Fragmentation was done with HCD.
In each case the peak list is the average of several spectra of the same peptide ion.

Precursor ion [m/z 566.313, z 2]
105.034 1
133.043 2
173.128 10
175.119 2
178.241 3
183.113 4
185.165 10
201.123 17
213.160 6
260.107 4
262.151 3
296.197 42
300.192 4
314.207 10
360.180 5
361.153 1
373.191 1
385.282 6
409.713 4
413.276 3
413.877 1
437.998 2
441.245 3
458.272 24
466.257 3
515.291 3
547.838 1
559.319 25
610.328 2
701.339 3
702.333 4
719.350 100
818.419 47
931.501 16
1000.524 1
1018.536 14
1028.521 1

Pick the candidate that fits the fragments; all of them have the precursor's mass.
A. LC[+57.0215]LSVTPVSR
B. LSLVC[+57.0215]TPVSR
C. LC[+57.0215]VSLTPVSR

LSLVC[+57.0215]TPVSR, option B. The b and y ion matches total 5 for A, 14 for B and 6 for C.

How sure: 99%
Annotation: 133.043: Imm-C(cam) | 173.128: a(2) | 175.119: y(1) | 183.113: b(2)-18 | 185.165: int(LV-28) | 201.123: b(2) | 213.160: int(LV) | 260.107: int(VC[+57.0215]) | 262.151: y(2) | 296.197: b(3)-18 | 300.192: int(SLV) | 314.207: b(3) | 360.180: y(6)(2+) | 361.153: int(VC[+57.0215]T) | 373.191: int(LVC[+57.0215]) | 385.282: a(4) | 409.713: y(7)(2+) | 413.276: b(4) | 441.245: y(4)-17 | 458.272: y(4) | 466.257: y(8)(2+) | 559.319: y(5) | 701.339: y(6)-18 | 719.350: y(6) | 818.419: y(7) | 931.501: y(8) | 1000.524: y(9)-18 | 1018.536: y(9)